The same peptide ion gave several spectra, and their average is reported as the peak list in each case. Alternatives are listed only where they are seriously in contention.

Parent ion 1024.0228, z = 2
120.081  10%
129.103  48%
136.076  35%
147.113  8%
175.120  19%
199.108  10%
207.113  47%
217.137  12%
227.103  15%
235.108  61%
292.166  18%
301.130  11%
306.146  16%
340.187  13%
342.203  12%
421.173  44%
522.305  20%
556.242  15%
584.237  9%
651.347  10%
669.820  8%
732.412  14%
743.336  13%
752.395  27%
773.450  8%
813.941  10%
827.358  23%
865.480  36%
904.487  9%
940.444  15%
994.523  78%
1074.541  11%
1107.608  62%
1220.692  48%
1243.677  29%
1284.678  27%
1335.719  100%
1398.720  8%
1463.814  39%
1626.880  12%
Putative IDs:
#1 AYADYKDLIELTESLFR [very strong]
Intensity explained: 77%; Cleavages seen: 13 of 16; From protein: Lysine--tRNA ligase (lysS, P0A8N3); Protein's organism: Escherichia coli; Residues the ladder does not order: A1-Y2, S14-F16
Fragment ions:
* 120.081 = imm. F
* 136.076 = imm. Y
* 175.120 = y1
* 207.113 = a2
* 235.108 = b2
* 292.166 = int. YK
* 306.146 = b3
* 342.203 = int. DLI
* 421.173 = b4
* 522.305 = y4
* 556.242 = a5
* 584.237 = b5
* 651.347 = y5
* 732.412 = y12++
* 752.395 = y6
* 813.941 = y13++
* 827.358 = b7
* 865.480 = y7
* 940.444 = b8
* 994.523 = y8
* 1107.608 = y9
* 1220.692 = y10
* 1335.719 = y11
* 1463.814 = y12
* 1626.880 = y13

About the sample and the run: The sample under study is from Escherichia coli. MS/MS fragmentation: HCD.